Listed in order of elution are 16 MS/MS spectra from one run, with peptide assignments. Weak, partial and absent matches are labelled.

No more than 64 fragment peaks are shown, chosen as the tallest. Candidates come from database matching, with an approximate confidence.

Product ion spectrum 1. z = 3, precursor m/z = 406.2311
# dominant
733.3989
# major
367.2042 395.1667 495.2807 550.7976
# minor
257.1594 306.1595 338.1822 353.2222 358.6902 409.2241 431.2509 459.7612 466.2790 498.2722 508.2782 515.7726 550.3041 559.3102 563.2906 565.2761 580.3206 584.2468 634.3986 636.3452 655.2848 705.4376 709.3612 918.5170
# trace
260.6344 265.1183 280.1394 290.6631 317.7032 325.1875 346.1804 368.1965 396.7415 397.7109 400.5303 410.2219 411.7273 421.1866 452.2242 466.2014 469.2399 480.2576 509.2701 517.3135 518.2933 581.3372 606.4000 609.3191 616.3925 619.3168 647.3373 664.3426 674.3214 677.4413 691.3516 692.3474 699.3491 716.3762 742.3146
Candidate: not identified
Seems to contain ions of: HAADLENYRK, 3+, precursor 406.21. Ions: 280.1394 is b3 | 395.1667 is b4 | 466.2790 is y3 | 580.3206 is y4 | 709.3612 is y5

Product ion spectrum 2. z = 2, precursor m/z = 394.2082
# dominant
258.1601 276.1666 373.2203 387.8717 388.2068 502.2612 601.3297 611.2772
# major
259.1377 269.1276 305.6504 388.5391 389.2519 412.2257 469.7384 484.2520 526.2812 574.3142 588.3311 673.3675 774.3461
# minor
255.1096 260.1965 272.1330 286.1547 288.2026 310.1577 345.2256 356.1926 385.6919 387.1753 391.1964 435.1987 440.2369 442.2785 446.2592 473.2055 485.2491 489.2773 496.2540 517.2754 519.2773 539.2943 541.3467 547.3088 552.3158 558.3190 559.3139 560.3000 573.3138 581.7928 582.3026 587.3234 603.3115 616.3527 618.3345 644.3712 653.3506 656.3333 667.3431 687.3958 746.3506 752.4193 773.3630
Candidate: NNAALER (prob. 30%)
Assigned peaks: 272.1330 is a3 | 286.1547 is y2-H2O | 385.6919 is p-NH3^2 | 484.2520 is b5 | 559.3139 is y5 | 656.3333 is y6-NH3 | 673.3675 is y6

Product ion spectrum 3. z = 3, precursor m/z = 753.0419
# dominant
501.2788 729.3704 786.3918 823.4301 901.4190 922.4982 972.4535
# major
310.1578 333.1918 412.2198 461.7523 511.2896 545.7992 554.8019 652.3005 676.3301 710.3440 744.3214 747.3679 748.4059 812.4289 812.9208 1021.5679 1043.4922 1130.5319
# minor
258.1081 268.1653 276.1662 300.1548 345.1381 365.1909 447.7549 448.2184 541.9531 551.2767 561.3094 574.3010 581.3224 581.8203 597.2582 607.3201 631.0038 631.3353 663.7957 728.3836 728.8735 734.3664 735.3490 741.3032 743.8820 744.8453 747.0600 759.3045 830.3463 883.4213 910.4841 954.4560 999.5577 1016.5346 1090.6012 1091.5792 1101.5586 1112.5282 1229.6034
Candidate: no reliable match

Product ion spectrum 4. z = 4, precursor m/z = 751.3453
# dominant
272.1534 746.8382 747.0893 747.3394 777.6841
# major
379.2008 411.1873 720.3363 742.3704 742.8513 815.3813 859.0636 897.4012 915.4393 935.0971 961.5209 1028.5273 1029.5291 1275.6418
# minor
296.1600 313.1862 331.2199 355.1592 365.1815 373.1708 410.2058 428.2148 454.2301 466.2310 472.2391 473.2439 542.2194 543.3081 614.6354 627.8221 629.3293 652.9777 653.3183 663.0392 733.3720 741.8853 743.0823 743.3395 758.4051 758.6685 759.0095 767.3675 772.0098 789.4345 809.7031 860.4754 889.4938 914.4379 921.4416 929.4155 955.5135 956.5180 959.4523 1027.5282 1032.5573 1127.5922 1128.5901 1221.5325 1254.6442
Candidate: QALDMLGDSDDFNRGLHSTGDVDPDRR (prob. 90%)
Assigned peaks: 272.1534 is y4^2 | 296.1600 is b3-NH3 | 313.1862 is b3 | 331.2199 is y2 | 373.1708 is internal LGDS | 379.2008 is y6^2 | 410.2058 is b4-H2O | 411.1873 is b4-NH3 | 428.2148 is b4 | 473.2439 is internal LDML | 542.2194 is b5-NH3 | 543.3081 is y4 | 614.6354 is y16^3 | 652.9777 is y17^3 | 653.3183 is y17^3 M+1 | 720.3363 is y19^3 | 746.8382 is p-H2O^4 | 747.0893 is p-NH3^4 | 747.3394 is p-NH3^4 M+1 | 758.6685 is y20^3 | 759.0095 is y20^3 M+1 | 777.6841 is y21^3 | 815.3813 is y22^3 | 859.0636 is y23^3 | 897.4012 is y24^3 | 921.4416 is y16^2 | 935.0971 is y25^3 | 1221.5325 is b23-H2O^2

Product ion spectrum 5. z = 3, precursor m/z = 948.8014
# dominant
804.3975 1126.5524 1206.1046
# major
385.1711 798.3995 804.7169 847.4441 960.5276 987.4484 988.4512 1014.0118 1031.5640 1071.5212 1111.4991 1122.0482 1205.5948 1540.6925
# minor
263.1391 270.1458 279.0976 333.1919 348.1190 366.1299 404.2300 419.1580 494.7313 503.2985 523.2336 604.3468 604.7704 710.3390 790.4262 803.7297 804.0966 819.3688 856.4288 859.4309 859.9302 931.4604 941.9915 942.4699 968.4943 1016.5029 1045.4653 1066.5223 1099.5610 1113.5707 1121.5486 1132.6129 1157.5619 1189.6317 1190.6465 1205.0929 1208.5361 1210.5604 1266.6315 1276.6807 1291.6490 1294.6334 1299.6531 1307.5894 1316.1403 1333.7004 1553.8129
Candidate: not identified
Seems to contain ions of: YVLTGRYDSAPATDGSGTALGWTVAWK, 3+, precursor 948.47. Ions: 263.1391 is b2 | 333.1919 is y2 | 404.2300 is y3 | 503.2985 is y4 | 604.3468 is y5 | 790.4262 is y6 | 847.4441 is y7 | 960.5276 is y8 | 1031.5640 is y9 | 1126.5524 is b10 | 1132.6129 is y10 | 1189.6317 is y11

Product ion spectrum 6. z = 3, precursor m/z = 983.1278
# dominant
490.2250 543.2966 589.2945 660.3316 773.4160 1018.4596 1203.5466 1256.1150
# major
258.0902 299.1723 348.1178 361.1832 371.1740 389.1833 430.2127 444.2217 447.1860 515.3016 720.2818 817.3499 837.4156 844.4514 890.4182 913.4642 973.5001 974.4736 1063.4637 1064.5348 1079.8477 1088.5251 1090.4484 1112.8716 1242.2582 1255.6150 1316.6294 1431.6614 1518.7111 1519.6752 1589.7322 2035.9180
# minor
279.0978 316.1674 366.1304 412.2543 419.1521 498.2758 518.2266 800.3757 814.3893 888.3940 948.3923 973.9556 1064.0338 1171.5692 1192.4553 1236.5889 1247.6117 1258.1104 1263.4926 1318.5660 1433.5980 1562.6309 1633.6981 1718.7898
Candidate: unassigned

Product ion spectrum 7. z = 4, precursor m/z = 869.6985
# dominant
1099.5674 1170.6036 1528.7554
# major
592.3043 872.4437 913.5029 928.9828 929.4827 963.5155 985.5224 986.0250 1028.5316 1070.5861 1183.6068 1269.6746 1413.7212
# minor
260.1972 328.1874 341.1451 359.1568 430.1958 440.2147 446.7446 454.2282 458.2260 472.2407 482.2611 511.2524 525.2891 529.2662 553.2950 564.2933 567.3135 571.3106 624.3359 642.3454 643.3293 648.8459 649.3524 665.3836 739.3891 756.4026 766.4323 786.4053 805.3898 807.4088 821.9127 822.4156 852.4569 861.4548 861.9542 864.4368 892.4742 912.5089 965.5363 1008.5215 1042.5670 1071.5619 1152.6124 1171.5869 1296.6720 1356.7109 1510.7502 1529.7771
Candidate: unassigned

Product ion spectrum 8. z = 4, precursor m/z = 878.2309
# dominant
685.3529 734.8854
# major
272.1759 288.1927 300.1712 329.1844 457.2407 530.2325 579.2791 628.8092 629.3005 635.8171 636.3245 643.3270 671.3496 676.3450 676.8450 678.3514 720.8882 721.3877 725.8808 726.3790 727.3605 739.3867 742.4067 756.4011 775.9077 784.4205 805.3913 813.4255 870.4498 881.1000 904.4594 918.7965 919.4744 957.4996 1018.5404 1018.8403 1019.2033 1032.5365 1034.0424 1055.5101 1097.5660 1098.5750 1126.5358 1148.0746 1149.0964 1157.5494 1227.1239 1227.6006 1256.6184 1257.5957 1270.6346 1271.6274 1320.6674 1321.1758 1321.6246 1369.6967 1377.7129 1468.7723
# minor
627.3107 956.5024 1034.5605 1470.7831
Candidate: no reliable match
Seems to contain ions of: VKEAQSVNEGDVLVVLG, 2+, precursor 878.48. Ions: 288.1927 is y3 | 742.4067 is b7 | 1157.5494 is b11 | 1256.6184 is b12 | 1369.6967 is b13 | 1468.7723 is b14

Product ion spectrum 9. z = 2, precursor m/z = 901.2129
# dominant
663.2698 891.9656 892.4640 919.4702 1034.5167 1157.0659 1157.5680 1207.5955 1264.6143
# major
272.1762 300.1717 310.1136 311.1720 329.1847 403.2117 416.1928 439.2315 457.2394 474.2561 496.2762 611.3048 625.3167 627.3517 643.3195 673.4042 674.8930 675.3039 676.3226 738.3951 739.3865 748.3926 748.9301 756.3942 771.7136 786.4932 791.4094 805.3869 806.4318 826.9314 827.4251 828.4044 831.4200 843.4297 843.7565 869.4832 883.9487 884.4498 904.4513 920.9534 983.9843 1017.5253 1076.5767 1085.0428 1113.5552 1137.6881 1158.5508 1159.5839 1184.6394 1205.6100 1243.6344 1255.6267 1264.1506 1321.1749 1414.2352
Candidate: not identified

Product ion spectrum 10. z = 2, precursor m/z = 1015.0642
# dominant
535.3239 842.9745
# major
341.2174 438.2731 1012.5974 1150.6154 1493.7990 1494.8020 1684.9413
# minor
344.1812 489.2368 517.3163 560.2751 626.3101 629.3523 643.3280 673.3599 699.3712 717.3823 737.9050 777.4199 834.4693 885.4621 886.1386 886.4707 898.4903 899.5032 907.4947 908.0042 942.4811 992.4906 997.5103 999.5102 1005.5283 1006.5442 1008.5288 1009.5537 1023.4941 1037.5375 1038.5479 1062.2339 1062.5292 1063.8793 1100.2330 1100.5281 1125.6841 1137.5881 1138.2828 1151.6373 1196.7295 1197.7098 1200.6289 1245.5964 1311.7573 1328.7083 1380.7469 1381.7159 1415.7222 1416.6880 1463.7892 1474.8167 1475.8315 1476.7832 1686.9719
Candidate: unassigned

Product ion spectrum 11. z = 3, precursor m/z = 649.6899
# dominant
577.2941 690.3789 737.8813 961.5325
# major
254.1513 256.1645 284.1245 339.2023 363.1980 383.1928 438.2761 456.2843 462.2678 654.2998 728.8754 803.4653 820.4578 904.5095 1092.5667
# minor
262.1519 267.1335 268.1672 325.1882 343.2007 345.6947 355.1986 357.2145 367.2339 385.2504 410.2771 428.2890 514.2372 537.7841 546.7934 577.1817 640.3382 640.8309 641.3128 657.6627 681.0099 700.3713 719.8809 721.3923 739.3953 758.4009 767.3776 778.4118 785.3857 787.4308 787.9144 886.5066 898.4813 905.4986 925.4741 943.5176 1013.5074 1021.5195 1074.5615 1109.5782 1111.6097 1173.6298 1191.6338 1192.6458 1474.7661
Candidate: no peptide assigned

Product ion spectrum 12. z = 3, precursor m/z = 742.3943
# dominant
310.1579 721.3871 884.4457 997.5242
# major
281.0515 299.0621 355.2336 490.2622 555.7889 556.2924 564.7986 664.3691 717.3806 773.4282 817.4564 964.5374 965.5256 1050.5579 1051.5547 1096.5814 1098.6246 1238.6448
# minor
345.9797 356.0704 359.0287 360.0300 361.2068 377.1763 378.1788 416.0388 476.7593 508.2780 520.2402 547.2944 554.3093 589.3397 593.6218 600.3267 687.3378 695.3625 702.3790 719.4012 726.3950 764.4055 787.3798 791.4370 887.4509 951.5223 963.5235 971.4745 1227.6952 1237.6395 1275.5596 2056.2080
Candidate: none found

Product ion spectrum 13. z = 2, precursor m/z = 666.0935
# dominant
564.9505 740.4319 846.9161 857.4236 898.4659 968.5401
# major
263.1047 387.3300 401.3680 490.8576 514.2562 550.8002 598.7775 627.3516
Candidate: unassigned

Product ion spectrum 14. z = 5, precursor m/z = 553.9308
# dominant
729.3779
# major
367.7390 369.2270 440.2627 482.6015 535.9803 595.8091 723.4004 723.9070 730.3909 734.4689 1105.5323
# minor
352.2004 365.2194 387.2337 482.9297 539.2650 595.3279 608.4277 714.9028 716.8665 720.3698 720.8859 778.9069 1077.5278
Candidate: no reliable match

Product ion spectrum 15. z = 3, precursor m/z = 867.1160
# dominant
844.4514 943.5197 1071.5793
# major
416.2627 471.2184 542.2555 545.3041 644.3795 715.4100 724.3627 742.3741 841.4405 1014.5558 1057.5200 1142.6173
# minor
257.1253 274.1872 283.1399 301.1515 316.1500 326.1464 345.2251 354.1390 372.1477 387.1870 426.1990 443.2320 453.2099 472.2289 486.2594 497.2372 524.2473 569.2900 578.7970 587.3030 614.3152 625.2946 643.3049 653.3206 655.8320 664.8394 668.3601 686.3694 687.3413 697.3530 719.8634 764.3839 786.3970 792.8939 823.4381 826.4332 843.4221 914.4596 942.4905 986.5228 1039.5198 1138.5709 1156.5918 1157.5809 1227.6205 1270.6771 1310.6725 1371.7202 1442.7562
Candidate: AGGADVATVVTDVATQAGAVEAVEAAVR selected as M+1 (prob. 90%)
Assigned peaks: 257.1253 is b4 | 274.1872 is y2 | 283.1399 is internal ATQ-H2O | 301.1515 is internal ATQ | 316.1500 is internal VTD | 345.2251 is y3 | 354.1390 is b5-H2O | 372.1477 is b5 | 387.1870 is internal DVAT | 416.2627 is y4 | 453.2099 is b6-H2O | 471.2184 is b6 | 524.2473 is b7-H2O | 542.2555 is b7 | 545.3041 is y5 | 625.2946 is b8-H2O | 643.3049 is b8 | 644.3795 is y6 | 686.3694 is y14^2 | 715.4100 is y7 | 724.3627 is b9-H2O | 742.3741 is b9 | 823.4381 is b10-H2O | 826.4332 is y8-H2O | 841.4405 is b10 | 844.4514 is y8 | 942.4905 is b11 | 943.5197 is y9 | 1014.5558 is y10 | 1057.5200 is b12 | 1071.5793 is y11 | 1138.5709 is b13-H2O | 1142.6173 is y12 | 1156.5918 is b13 | 1227.6205 is b14 | 1270.6771 is y13 | 1371.7202 is y14 | 1442.7562 is y15

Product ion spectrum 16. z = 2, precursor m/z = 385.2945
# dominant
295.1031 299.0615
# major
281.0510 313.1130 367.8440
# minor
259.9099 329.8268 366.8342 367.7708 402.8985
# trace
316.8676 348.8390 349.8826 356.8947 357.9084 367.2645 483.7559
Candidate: none found

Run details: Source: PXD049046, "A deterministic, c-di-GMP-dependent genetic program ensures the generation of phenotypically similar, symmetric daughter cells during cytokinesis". The sample comes from Myxococcus xanthus. Cells with biotin 100 µM and cephalexin 35 µg/ml for 4 h; RIPA lysis, streptavidin bead enrichment, on-bead trypsin digest, C18 desalting; nanoLC C18 40 min gradient, Orbitrap Exploris 480, data-dependent acquisition. Sample details: material: cells; treatment: biotin 100 µM and cephalexin 35 µg/ml; time: 4 h; medium: 1% CTT liquid medium; extract: streptavidin enrichment of biotinylated proteins, on-bead tryptic digest. Enzymatic digestion was performed using trypsin. The mass spectrometer used was Orbitrap Exploris 480, with HCD as the fragmentation method.